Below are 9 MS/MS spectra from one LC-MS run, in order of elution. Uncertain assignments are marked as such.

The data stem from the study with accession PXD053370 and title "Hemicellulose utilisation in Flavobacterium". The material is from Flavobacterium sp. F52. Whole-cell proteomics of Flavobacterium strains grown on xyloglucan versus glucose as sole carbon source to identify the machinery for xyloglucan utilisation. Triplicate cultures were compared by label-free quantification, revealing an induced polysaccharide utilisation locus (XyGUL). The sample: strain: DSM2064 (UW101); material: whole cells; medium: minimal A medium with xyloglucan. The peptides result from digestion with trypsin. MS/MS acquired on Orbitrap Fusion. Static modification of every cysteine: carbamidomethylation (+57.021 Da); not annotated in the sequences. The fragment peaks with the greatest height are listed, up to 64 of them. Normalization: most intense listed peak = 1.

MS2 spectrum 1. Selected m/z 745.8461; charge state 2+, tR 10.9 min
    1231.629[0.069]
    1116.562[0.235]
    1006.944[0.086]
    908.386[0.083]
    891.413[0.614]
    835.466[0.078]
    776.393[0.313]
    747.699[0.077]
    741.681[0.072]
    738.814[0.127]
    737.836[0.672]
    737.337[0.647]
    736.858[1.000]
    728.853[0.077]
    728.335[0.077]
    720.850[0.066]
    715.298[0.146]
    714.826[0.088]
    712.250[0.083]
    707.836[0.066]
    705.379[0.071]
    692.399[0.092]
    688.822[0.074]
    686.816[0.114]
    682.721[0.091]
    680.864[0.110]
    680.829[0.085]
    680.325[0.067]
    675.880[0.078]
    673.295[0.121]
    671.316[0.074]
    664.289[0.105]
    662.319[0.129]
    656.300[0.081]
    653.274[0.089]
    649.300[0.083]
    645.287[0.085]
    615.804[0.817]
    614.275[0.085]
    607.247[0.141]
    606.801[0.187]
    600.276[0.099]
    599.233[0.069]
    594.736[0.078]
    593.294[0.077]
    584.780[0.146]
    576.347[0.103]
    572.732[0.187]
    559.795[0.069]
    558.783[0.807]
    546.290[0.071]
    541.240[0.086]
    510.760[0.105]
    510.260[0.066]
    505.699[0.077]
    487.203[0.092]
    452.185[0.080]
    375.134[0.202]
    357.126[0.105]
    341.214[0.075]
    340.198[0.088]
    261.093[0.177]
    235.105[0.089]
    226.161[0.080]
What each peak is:
  776.393 y7
  891.413 y8 +N[+0.9840]
  510.260 y9 2+ +K
  1116.562 y10 +P
  558.783 y10 2+
  615.804 y11 2+ +N
  680.325 y12 2+ +E
  261.093 b2 +ME
  375.134 b3 +N
  600.276 b5 +PK
  715.298 b6 +N[+0.9840]
  572.732 b10 2+
  606.801 y11-H2O 2+
  671.316 y12-H2O 2+
  357.126 b3-H2O
  607.247 b11-H2O 2+
  664.289 b12-NH3 2+
  736.858 precursor-H2O 2+
  737.337 precursor-NH3 2+
  340.198 int. NPK
  680.829 y12 2+ isotope
  737.836 precursor-NH3 2+ isotope
Top hit: MENPKN[+0.9840]NNNSSLK, 0.98
Theoretical neutral mass: 1489.6831 Da | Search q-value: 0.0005

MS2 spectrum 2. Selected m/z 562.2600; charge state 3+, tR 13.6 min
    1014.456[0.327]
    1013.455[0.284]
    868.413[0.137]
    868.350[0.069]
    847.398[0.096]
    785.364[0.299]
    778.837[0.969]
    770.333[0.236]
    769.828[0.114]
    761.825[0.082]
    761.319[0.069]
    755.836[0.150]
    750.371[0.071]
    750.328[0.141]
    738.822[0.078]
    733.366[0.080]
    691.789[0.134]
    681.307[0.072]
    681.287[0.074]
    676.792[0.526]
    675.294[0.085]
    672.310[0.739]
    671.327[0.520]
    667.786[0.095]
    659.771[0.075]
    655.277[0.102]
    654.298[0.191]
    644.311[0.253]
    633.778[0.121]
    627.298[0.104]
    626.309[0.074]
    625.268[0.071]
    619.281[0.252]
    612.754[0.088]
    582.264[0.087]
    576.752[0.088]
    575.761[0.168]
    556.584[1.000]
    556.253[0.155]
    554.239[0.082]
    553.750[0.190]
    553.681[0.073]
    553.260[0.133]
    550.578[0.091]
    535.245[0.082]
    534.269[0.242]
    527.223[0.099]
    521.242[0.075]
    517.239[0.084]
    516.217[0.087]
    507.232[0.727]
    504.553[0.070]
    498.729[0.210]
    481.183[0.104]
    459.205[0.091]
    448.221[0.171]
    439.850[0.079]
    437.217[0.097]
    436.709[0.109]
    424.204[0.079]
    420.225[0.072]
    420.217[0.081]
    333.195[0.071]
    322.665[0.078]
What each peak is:
  420.225 y3 +SWK
  534.269 y5 +GG
  671.327 y6 +H
  785.364 y7 +N
  1013.455 y9 +PM
  507.232 y9 2+
  575.761 y10 2+ +H
  619.281 y11 2+ +S
  750.328 y13 2+ +FN[+0.9840]
  778.837 y14 2+ +G
  333.195 b3 +KGF
  448.221 b4 +N[+0.9840]
  535.245 b5 +S
  672.310 b6 +H
  1014.456 b9 +PMN
  676.792 b13 2+
  769.828 b14 2+ +W
  770.333 y14-NH3 2+
  517.239 b5-H2O
  654.298 b6-H2O
  655.277 b6-NH3
  498.729 b9-H2O 2+
  667.786 b13-H2O 2+
  761.319 b14-NH3 2+
  644.311 a6
  556.253 precursor-H2O 3+
  556.584 precursor-NH3 3+
  761.825 b14-NH3 2+ isotope
Top hit: KGFN[+0.9840]SHPMNHGGSWK, 0.98
Theoretical neutral mass: 1683.7576 Da | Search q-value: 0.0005

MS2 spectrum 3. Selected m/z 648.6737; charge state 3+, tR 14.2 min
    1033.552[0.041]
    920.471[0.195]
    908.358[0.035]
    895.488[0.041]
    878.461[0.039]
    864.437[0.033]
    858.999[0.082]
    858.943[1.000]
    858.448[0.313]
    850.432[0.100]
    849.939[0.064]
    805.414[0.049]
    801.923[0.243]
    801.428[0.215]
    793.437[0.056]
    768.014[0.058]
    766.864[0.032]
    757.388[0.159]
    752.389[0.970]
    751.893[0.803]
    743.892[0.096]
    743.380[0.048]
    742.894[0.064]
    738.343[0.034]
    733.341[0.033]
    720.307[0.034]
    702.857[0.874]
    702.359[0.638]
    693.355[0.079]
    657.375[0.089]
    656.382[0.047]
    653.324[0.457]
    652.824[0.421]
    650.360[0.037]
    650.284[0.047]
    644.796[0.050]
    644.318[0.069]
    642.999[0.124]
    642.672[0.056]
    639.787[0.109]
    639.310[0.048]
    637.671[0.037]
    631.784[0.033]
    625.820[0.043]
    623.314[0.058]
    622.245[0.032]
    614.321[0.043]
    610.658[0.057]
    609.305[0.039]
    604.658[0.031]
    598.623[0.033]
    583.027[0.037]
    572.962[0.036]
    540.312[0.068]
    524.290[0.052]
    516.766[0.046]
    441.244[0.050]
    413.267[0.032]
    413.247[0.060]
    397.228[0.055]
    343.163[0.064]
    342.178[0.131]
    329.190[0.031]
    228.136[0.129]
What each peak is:
  657.375 y6
  329.190 y6 2+
  895.488 y8 +TH
  516.766 y9 2+ +H
  653.324 y12 2+ +GSE
  702.857 y13 2+ +V
  752.389 y14 2+ +V
  801.923 y15 2+ +V
  858.943 y16 2+ +N
  572.962 y16 3+
  610.658 y17 3+ +L
  228.136 b2 +NL
  342.178 b3 +N
  441.244 b4 +V
  540.312 b5 +V
  644.318 b12 2+
  878.461 y8-NH3
  644.796 y12-NH3 2+
  743.380 y14-H2O 2+
  849.939 y16-H2O 2+
  850.432 y16-NH3 2+
  642.672 precursor-H2O 3+
  642.999 precursor-NH3 3+
Top hit: NLNVVVGSEHTHGAQ[+0.9840]KPR, 0.60

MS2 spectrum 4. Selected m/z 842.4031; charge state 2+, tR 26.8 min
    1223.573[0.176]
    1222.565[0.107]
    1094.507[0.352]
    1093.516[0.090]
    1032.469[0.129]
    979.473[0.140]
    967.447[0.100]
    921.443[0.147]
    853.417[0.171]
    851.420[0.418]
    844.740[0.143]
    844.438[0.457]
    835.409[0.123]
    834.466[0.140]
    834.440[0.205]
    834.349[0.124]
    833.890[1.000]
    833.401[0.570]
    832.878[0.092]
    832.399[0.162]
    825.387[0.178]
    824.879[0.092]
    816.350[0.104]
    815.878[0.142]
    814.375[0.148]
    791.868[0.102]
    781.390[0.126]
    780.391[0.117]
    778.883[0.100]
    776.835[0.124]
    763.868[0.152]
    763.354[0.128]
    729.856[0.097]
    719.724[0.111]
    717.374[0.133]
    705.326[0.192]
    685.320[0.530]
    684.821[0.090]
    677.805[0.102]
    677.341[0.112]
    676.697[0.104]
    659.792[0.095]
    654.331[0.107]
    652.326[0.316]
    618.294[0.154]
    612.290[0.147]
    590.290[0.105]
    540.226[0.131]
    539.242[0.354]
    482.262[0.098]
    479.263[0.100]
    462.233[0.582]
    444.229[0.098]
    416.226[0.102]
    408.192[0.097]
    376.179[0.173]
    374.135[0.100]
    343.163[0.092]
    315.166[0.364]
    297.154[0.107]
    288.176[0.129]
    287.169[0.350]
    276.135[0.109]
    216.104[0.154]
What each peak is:
  539.242 y4
  652.326 y5 +I
  780.391 y6 +Q
  851.420 y7 +A
  979.473 y8 +Q
  1094.507 y9 +N[+0.9840]
  1222.565 y10 +Q
  685.320 y11 2+ +F
  791.868 y14 2+ +GGV
  315.166 b4
  462.233 b5 +F
  590.290 b6 +Q
  1032.469 b10
  297.154 b4-H2O
  816.350 b8-NH3
  287.169 a4
  833.401 precursor-H2O 2+
  833.890 precursor-NH3 2+
  276.135 int. FQ
Top hit: TGGVFQN[+0.9840]QAQIDNYK, 0.98
Theoretical neutral mass: 1682.7900 Da

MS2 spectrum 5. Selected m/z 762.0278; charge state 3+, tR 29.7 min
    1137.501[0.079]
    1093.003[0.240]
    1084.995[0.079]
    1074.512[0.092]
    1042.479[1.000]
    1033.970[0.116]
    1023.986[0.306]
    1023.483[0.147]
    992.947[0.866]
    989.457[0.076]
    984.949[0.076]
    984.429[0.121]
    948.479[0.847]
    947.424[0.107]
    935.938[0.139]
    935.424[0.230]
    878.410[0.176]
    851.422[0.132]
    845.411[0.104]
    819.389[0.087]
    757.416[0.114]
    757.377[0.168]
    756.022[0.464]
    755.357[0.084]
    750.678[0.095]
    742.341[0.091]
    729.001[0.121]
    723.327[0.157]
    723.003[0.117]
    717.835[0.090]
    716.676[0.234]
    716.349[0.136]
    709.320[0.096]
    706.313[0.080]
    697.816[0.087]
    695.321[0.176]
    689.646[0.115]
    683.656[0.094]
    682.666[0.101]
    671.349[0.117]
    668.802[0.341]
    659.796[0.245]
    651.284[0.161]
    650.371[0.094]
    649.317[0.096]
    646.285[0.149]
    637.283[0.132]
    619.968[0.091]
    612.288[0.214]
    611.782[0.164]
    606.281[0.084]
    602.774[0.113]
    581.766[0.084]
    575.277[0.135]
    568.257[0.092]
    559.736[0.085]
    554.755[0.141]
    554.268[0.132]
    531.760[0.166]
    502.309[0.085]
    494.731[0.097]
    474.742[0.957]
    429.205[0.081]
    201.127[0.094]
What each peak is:
  851.422 y7
  948.479 y8 +P
  474.742 y8 2+
  531.760 y9 2+ +N
  575.277 y10 2+ +S
  935.424 y16 2+
  992.947 y17 2+ +D
  1042.479 y18 2+ +V
  695.321 y18 3+
  1093.003 y19 2+ +T
  729.001 y19 3+
  494.731 b9 2+
  611.782 b11 2+ +FS
  668.802 b12 2+ +N
  697.816 y12-NH3 2+
  984.429 y17-NH3 2+
  1033.970 y18-NH3 2+
  602.774 b11-H2O 2+
  659.796 b12-H2O 2+
  756.022 precursor-H2O 3+
  612.288 b11 2+ isotope
Top hit: VTVDDTNKN[+0.9840]FSNPSDFNLQK, 0.45; VTVDDTN[+0.9840]KNFSNPSDFNLQK, 0.40

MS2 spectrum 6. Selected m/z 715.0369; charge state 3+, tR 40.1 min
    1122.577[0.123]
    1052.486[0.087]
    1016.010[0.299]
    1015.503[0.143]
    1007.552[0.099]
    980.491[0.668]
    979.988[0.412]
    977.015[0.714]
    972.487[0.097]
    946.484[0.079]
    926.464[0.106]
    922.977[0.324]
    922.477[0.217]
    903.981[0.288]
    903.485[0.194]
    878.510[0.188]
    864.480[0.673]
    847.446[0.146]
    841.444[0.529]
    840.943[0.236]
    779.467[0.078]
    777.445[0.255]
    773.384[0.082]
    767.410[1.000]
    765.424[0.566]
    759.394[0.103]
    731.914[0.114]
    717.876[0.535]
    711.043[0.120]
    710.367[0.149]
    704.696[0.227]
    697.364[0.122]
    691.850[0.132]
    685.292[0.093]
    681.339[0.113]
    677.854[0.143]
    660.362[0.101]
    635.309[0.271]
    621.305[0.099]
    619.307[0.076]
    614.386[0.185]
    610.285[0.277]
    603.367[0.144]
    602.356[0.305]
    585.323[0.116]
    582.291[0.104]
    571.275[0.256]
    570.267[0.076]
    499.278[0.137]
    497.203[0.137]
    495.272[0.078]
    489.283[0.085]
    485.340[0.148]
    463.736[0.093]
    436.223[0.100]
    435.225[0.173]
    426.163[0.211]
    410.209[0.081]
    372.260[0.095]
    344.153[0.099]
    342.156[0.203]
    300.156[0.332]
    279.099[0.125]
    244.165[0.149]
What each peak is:
  244.165 y2 +PK
  372.260 y3 +K
  485.340 y4 +I
  614.386 y5 +E
  777.445 y6 +Y
  864.480 y7 +S
  489.283 y8 2+ +I
  660.362 y11 2+ +DLN
  717.876 y12 2+ +N[+0.9840]
  767.410 y13 2+ +V
  840.943 y14 2+ +F
  922.477 y15 2+ +Y
  979.988 y16 2+ +D
  1015.503 y17 2+ +A
  300.156 b3 +LAD
  610.285 b5 +YF
  1052.486 b9
  847.446 y7-NH3
  582.291 a5
  410.209 int. YFV
  426.163 int. DYF
  497.203 int. ADYF
  922.977 y15 2+ isotope
  980.491 y16 2+ isotope
  1016.010 y17 2+ isotope
Top hit: LADYFVN[+0.9840]DLNISYEIKPK, 0.95
Theoretical neutral mass: 2142.0885 Da | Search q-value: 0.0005

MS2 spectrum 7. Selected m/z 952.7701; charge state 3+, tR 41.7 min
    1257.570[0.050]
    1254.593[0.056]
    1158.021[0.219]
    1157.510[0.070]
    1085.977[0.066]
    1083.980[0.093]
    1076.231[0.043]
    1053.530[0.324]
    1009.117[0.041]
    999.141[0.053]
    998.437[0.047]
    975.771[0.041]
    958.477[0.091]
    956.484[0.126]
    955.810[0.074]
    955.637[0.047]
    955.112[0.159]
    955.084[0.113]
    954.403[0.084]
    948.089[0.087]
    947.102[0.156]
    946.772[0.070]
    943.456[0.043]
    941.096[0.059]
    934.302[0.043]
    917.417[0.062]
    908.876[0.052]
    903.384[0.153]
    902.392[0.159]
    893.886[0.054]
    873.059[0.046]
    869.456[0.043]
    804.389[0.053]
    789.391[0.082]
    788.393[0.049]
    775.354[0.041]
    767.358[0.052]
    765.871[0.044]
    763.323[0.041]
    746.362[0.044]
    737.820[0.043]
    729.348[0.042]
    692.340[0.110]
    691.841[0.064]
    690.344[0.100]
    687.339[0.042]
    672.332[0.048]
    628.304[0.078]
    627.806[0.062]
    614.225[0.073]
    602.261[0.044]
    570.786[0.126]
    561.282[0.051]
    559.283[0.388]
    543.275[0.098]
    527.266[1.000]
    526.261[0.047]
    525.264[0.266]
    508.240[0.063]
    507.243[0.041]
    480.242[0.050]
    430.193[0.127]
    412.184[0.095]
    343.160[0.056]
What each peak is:
  559.283 y5
  687.339 y6 +Q
  788.393 y7 +T
  956.484 y9 +PA
  1053.530 y10 +P
  527.266 y10 2+
  570.786 y11 2+ +S
  1254.593 y12 +N
  627.806 y12 2+
  691.841 y13 2+ +Q
  998.437 y18 2+
  1083.980 y20 2+ +GN
  1157.510 y21 2+ +F
  1257.570 y23 2+ +SI
  343.160 b3 +DQV
  430.193 b4 +S
  543.275 b5 +I
  690.344 b6 +F
  412.184 b4-H2O
  525.264 b5-H2O
  672.332 b6-H2O
  729.348 b7-H2O
  946.772 precursor-H2O 3+
  947.102 precursor-NH3 3+
  628.304 y12 2+ isotope
Top hit: DQVSIFGNYMN[+0.9840]GFQNSPPATQPDATR, 0.85; DQVSIFGN[+0.9840]YMNGFQNSPPATQPDATR, 0.10
Theoretical neutral mass: 2855.2821 Da

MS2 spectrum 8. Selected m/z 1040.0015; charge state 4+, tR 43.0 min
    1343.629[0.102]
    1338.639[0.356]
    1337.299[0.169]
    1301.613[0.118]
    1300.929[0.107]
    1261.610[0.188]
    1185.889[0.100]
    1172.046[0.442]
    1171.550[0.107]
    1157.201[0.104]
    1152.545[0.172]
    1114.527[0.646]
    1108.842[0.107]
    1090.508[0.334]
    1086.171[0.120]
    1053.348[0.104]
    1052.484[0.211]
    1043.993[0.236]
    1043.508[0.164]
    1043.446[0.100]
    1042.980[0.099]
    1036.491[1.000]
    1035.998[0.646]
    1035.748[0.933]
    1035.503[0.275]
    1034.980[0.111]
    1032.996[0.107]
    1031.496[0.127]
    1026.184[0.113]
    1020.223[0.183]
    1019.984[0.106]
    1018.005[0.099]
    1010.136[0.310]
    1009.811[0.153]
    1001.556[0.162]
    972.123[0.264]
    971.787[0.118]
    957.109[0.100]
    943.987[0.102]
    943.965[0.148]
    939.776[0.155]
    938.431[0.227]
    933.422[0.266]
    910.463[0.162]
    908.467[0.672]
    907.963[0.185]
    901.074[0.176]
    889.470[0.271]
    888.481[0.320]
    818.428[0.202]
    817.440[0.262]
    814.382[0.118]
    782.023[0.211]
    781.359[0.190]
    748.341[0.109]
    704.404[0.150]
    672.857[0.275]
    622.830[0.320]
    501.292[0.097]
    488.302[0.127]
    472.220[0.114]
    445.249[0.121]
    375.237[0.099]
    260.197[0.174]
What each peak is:
  260.197 y2 +IK
  488.302 y4 +LD
  817.440 y7 +NNT
  888.481 y8 +A
  1001.556 y9 +L
  501.292 y9 2+
  622.830 y11 2+ +NE
  908.467 y16 2+
  943.987 y17 2+ +A
  1042.980 b17 2+
  1171.550 b19 2+ +WA
  781.359 b19 3+
  901.074 b22 3+ +PM[+15.9949]N[+0.9840]
  971.787 b24 3+ +IV
  1009.811 b25 3+ +N
  1090.508 b27 3+ +EL
  1261.610 b32 3+
  1035.503 precursor-H2O 4+
  1035.748 precursor-NH3 4+
  972.123 b24 3+ isotope
  1010.136 b25 3+ isotope
  1035.998 precursor-NH3 4+ isotope
Top hit: TLRPYDDKGNLEYYQNNWAPM[+15.9949]N[+0.9840]IVNELANNTLDIK, 0.55; TLRPYDDKGNLEYYQNNWAPM[+15.9949]NIVN[+0.9840]ELANNTLDIK, 0.15

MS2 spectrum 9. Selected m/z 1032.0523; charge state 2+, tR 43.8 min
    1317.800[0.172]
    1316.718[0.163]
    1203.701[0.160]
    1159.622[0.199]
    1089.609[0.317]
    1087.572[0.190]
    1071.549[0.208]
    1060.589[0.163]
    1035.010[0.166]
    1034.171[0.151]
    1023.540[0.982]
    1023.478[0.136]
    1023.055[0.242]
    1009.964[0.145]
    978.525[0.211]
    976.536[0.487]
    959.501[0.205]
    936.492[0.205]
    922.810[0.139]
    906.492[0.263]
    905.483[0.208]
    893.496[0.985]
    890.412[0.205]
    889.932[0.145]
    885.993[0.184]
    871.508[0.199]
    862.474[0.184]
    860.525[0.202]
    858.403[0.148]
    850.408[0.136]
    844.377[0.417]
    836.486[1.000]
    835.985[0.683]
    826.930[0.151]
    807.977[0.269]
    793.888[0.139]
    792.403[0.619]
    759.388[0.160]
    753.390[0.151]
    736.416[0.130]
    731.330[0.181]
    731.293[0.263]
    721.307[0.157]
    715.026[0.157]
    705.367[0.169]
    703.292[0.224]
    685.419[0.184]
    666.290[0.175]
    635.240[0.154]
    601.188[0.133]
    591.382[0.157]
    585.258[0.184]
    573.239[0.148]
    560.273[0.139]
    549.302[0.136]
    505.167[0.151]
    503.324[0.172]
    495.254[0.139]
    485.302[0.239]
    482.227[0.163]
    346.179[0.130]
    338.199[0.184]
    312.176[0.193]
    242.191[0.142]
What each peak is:
  503.324 y4
  705.367 y6 +SD
  792.403 y7 +S
  905.483 y8 +I
  976.536 y9 +A
  1089.609 y10 +L
  835.985 y16 2+
  893.496 y17 2+ +N[+0.9840]
  635.240 b6
  1087.572 b10
  485.302 y4-H2O
  959.501 y9-NH3
  731.293 b7-NH3
  844.377 b8-NH3
  1023.055 precursor-H2O 2+
  1023.540 precursor-NH3 2+
  836.486 y16 2+ isotope
Top hit: YNN[+0.9840]GANLLLLAISSDKDLK, 0.95
Theoretical neutral mass: 2062.0946 Da | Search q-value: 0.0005